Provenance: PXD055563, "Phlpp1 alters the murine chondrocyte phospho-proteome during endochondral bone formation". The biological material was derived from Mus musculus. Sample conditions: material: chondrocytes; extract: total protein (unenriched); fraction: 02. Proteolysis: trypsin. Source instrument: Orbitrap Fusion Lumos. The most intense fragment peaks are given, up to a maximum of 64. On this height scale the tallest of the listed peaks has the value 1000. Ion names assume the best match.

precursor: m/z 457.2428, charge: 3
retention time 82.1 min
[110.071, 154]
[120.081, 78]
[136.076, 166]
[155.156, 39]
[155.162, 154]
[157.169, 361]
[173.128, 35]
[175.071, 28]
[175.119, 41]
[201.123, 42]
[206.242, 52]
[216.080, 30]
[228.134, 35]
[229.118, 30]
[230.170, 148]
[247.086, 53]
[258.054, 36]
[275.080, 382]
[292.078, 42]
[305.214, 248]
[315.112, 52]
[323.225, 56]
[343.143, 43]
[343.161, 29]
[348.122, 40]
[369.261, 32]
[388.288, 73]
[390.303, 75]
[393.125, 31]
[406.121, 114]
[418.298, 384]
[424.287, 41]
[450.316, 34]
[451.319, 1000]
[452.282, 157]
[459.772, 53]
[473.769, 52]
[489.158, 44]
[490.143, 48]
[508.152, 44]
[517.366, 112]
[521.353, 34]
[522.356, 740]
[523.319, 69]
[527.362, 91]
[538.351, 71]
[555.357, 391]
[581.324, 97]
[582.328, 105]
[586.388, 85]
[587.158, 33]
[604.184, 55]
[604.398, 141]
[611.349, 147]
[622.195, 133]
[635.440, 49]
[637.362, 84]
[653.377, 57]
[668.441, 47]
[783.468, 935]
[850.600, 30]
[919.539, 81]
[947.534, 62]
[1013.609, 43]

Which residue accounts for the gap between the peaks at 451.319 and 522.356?
The spacing comes out at 71.037. That corresponds to alanine (A), residue mass 71.037.

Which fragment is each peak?
ion	m/z
a(2)	247.09
b(2)-NH3	258.05
b(2)	275.08
cleaved tag	305.21
int. MTD	348.12
int. C[+57.0215]MT	393.13
b(3)	406.12
y(1)	451.32
b(4)-H2O	489.16
b(4)-NH3	490.14
int. C[+57.0215]MTD	508.15
y(2)	522.36
b(5)-H2O	604.18
b(5)	622.20
y(3)	635.44

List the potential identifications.
NC[+57.0215]MTDLLAK[+304.2071]
P(correct): 99%
Not ruled out: n/a

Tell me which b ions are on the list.
b2, b3 and b5.